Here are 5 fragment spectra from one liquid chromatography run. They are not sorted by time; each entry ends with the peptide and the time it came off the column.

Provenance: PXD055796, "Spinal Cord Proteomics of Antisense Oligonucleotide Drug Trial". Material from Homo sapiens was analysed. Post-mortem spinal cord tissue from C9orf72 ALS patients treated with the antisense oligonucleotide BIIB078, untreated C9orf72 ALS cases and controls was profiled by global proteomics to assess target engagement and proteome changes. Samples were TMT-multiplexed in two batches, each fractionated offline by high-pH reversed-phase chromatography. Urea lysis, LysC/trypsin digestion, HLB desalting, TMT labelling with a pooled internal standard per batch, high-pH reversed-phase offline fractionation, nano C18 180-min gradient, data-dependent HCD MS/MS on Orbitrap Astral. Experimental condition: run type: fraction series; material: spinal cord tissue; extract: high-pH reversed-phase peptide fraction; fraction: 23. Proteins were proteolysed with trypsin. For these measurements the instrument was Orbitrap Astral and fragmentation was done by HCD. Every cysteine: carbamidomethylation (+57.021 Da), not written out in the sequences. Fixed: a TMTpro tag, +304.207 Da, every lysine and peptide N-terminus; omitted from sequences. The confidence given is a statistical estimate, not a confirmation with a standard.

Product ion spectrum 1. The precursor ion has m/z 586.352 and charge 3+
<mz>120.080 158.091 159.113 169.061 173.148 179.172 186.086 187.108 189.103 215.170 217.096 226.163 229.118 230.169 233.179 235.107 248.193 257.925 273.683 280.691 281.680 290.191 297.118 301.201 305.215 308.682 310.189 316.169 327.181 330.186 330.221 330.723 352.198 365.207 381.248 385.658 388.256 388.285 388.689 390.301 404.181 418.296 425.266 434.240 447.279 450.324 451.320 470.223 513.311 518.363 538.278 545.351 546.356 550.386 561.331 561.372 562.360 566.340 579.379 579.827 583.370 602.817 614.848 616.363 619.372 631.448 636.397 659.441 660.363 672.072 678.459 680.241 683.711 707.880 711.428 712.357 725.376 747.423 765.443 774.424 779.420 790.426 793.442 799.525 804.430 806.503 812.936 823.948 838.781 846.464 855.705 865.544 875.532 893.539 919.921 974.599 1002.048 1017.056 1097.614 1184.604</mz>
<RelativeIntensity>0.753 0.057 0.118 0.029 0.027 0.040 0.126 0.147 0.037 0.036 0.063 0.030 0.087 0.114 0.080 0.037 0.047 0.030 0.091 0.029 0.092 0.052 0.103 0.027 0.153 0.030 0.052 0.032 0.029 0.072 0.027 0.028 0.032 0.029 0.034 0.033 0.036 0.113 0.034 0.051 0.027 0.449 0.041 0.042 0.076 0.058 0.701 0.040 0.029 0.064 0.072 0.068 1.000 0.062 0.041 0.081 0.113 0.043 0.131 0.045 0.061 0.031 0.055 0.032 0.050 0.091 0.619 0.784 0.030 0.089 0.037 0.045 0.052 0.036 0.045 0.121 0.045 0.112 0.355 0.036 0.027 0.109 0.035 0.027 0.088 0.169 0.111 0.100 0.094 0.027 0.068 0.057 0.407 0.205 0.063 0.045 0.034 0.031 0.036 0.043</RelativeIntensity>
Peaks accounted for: {"y1 +K": 451.320, "y1 2+": 226.163, "y2 +Q": 579.379, "y2 2+": 290.191, "y3 +G": 636.397, "y4 +E": 765.443, "b1 +L": 418.296, "b2 +Q": 546.356, "b3 +I": 659.441, "b4 +F": 806.503, "b5 +S": 893.539, "y2-NH3 2+": 281.680, "y3-NH3": 619.372, "y3-NH3 2+": 310.189, "y4-H2O": 747.423, "b5-H2O": 875.532, "b6-H2O": 974.599, "a1": 390.301, "a2": 518.363, "a3": 631.448, "a5": 865.544, "int. GQ-CO": 158.091, "int. SV-CO": 159.113, "int. GQ": 186.086, "int. SV": 187.108, "int. FS-H2O": 217.096, "int. VE": 229.118, "int. FS": 235.107, "immonium F": 120.080, "tag ion": 305.215}
Likeliest peptide: LQIFSVEGQK
How sure: very high, 99%
Other contenders: none close
RT (min): 10.1

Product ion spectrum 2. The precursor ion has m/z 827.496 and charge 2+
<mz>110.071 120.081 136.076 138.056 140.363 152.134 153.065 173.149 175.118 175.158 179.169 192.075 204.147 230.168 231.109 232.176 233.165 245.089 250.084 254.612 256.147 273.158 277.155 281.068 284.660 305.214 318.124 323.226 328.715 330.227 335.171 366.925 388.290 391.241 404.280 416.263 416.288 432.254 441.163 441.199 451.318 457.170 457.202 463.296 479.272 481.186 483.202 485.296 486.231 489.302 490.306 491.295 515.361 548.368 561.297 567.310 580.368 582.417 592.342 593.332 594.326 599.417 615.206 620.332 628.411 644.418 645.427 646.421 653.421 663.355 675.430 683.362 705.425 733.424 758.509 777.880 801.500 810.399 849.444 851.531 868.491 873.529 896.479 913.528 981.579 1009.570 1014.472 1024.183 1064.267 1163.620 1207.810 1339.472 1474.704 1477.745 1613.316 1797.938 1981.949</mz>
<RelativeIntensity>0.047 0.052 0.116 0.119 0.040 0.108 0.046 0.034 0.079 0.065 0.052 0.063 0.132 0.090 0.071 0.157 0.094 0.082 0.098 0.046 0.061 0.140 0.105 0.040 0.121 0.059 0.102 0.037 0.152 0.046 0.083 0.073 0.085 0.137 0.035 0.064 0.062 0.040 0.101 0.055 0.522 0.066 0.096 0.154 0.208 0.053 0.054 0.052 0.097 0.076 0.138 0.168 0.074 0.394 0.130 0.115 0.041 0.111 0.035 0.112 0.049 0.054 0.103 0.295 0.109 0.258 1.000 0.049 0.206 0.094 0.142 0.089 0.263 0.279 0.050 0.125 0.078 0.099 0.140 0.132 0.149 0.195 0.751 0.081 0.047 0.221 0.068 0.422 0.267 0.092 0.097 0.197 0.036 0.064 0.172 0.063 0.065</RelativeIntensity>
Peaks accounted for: {"y1 +K": 451.318, "y2 +P": 548.368, "y3 +P": 645.427, "y4 +I": 758.509, "b1 +W": 491.295, "b2 +E": 620.332, "b3 +L": 733.424, "b4 +Y": 896.479, "b5 +I": 1009.570, "y3-NH3": 628.411, "a1": 463.296, "a2": 592.342, "a3": 705.425, "a4": 868.491, "a5": 981.579, "immonium Y": 136.076, "tag ion": 305.214}
Likeliest peptide: WELYIPPK
How sure: very high, 99%
Other contenders: none close
RT (min): 12.0

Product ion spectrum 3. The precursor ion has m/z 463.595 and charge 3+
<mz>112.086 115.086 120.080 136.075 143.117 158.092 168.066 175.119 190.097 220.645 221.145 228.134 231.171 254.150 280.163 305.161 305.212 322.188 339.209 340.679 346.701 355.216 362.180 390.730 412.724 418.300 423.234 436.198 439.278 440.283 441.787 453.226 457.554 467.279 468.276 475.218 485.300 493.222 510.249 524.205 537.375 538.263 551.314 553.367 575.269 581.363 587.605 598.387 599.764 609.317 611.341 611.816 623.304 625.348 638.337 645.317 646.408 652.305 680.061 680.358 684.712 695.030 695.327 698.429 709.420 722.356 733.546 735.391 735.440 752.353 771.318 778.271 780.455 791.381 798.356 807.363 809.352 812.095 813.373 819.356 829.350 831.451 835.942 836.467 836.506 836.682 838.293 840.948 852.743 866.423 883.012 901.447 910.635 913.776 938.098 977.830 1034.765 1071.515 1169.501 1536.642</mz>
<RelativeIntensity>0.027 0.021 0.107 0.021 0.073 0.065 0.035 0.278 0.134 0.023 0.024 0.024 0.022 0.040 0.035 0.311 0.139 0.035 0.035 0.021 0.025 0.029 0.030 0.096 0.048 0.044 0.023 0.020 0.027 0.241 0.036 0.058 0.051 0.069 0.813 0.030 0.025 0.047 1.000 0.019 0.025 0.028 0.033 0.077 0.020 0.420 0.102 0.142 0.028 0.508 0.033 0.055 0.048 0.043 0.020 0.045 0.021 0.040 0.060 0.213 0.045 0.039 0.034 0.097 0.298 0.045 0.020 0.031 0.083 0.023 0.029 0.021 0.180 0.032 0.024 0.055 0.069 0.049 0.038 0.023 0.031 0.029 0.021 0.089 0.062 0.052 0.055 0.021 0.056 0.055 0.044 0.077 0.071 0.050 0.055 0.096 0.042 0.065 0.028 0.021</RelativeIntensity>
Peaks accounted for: {"y1 +R": 175.119, "y2 +F": 322.188, "y3 +M": 453.226, "y4 +G": 510.249, "y5 +V": 609.317, "y5 2+": 305.161, "y6 +A": 680.358, "y6 2+": 340.679, "b1 +Y": 468.276, "b2 +L": 581.363, "b3 +Q": 709.420, "b4 +A": 780.455, "y1-NH3": 158.092, "y3-NH3": 436.198, "y4-NH3": 493.222, "y7-NH3": 791.381, "a1": 440.283, "a2": 553.367, "int. AVG": 228.134, "immonium R-NH3": 112.086, "immonium F": 120.080, "immonium Y": 136.075, "tag ion": 305.212}
Likeliest peptide: YLQAVGMFR
How sure: very high, 99%
Other contenders: none close
RT (min): 9.6

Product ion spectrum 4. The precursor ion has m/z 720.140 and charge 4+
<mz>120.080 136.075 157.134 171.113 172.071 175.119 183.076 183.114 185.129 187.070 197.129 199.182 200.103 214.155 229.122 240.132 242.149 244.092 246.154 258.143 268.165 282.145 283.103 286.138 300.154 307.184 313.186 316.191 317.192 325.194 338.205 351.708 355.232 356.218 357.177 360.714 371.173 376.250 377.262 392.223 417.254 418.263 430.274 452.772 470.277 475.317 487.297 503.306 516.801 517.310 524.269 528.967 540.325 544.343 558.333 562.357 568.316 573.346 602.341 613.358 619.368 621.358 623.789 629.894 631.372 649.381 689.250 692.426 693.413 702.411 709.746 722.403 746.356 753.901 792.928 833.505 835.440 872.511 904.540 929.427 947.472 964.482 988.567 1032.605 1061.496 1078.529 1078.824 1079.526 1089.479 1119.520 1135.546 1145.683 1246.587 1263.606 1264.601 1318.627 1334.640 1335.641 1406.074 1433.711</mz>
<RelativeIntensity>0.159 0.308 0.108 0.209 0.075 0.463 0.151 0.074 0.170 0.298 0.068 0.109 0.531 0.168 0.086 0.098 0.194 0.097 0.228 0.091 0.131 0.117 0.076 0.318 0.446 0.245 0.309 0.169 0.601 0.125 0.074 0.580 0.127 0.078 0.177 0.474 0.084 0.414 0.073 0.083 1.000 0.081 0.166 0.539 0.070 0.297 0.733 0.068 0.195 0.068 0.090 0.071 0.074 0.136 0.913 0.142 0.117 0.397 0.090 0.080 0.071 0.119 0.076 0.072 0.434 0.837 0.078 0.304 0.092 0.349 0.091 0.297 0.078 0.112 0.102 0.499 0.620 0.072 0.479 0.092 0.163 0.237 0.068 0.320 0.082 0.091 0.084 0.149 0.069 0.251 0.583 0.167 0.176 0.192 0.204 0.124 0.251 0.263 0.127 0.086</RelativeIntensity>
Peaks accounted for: {"y1 +R": 175.119, "y2 +A": 246.154, "y3 +A": 317.192, "y4 +I": 430.274, "y5 +G": 487.297, "y6 +A": 558.333, "y8 +NY": 835.440, "y9 +E": 964.482, "y10 +N": 1078.529, "y11 +G": 1135.546, "y12 +Q": 1263.606, "y13 +A": 1334.640, "y14 +V": 1433.711, "b1 +A": 376.250, "b2 +V": 475.317, "b3 +S": 562.357, "b4 +S": 649.381, "b6 +AI": 833.505, "b7 +A": 904.540, "b8 +Q": 1032.605, "b9 +L": 1145.683, "y10-NH3": 1061.496, "y12-NH3": 1246.587, "y12-NH3 2+": 623.789, "b3-H2O": 544.343, "b4-H2O": 631.372, "b5-H2O": 702.411, "int. AI-CO": 157.134, "int. LG": 171.113, "int. GN": 172.071, "int. AI": 185.129, "int. GE": 187.070, "int. AQ": 200.103, "int. QL-CO": 214.155, "int. QL": 242.149, "int. NE": 244.092, "int. LGE-H2O": 282.145, "int. GEV": 286.138, "int. LGE": 300.154, "int. IAQ": 313.186, "int. QLL": 355.232, "int. GEVA": 357.177, "immonium Y": 136.075, "y12 13C": 1264.601, "y13 13C": 1335.641}
Likeliest peptide: AVSSAIAQLLGEVAQGNENYAGIAAR
How sure: very high, 99%
Other contenders: none close
RT (min): 15.9

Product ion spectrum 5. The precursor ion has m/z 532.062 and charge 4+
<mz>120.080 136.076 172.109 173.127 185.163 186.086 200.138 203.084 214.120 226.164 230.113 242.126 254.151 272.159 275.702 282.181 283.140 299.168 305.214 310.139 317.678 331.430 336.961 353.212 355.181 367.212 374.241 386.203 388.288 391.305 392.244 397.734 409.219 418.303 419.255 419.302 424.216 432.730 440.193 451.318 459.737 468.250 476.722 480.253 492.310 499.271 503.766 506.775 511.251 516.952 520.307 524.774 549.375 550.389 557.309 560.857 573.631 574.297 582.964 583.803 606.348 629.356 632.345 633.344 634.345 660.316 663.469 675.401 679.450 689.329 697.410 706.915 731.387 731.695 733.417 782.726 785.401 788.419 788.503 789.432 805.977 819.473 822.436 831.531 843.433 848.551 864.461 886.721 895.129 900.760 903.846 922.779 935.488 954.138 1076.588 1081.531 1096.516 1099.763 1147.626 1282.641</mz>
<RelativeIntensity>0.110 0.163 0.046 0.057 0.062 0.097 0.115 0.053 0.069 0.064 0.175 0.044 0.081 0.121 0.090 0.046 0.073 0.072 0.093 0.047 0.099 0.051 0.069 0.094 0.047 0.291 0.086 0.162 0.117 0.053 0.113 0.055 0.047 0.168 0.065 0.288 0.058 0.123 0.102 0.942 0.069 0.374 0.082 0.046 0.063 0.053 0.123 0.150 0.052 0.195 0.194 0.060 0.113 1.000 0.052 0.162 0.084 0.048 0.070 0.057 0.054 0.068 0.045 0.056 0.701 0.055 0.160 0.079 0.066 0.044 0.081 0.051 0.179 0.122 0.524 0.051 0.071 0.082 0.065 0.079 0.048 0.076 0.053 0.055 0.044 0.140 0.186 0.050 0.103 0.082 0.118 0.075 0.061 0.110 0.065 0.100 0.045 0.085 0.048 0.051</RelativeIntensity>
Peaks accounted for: {"y1 +K": 451.318, "y1 2+": 226.164, "y2 +V": 550.389, "y2 2+": 275.702, "y3 +I": 663.469, "y5 +AN": 848.551, "b1 +S": 392.244, "b2 +Q": 520.307, "b3 +N": 634.345, "b4 +V": 733.417, "b5 +M": 864.461, "b6 +A": 935.488, "y5-NH3": 831.531, "a2": 492.310, "a3": 606.348, "int. AAA": 214.120, "int. AAS": 230.113, "int. ASI-H2O": 254.151, "int. ASI": 272.159, "int. IAN": 299.168, "int. SIAN": 386.203, "tag ion": 305.214}
Likeliest peptide: SQNVMAAASIANIVK
How sure: very high, 99%
Other contenders: none close
RT (min): 11.1